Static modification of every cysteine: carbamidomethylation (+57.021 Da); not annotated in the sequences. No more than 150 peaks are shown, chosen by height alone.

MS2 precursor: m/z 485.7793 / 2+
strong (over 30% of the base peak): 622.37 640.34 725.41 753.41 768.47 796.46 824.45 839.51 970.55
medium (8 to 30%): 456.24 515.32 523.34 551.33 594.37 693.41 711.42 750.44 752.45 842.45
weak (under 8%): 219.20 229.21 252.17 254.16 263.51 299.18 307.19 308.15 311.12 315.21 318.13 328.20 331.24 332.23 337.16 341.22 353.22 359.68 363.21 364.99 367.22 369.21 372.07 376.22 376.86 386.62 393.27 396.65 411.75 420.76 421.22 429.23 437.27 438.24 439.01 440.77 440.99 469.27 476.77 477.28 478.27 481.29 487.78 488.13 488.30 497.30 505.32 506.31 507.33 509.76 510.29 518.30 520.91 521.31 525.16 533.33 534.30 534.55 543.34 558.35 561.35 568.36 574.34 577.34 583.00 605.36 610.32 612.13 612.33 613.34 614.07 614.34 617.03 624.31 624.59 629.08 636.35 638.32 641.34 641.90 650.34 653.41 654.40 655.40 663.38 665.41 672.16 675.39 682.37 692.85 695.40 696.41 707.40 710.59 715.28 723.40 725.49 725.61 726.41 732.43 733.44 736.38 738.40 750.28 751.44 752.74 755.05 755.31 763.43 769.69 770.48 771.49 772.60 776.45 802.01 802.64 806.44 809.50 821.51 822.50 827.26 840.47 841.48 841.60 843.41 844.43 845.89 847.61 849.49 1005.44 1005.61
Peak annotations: y3 = 331.24, y5 = 515.32, y7 = 768.47, y8 = 839.51, b4 = 456.24, b7 = 753.41, b8 = 824.45, y6-H2O = 653.41, y6-NH3 = 654.40, y7-NH3^2 = 376.22, y8-H2O = 821.51, y8-NH3^2 = 411.75, b7-NH3 = 736.38, b8-H2O = 806.44, a7 = 725.41, a8 = 796.46, prec-H2O^2 = 476.77, prec = 970.55, PRPSL internal = 551.33, PRPSLA internal = 622.37, y6-NH3 M+1 = 655.40, a7 M+1 = 726.41
Ranked matches:
* MAPRPSLAK (confidence 98%)
PTMs: none
Formula: C42H75N13O11S
Precursor mass error: +1.1 ppm
Explained intensity: 60%
Bond coverage: 6 of 8
Organism: Homo sapiens
Specificity: one end was not made by the enzyme
Order not fixed by the main ion series: P3-R4, P5-S6

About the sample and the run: Origin (species): Homo sapiens. Enzyme: trypsin. Recorded on maXis.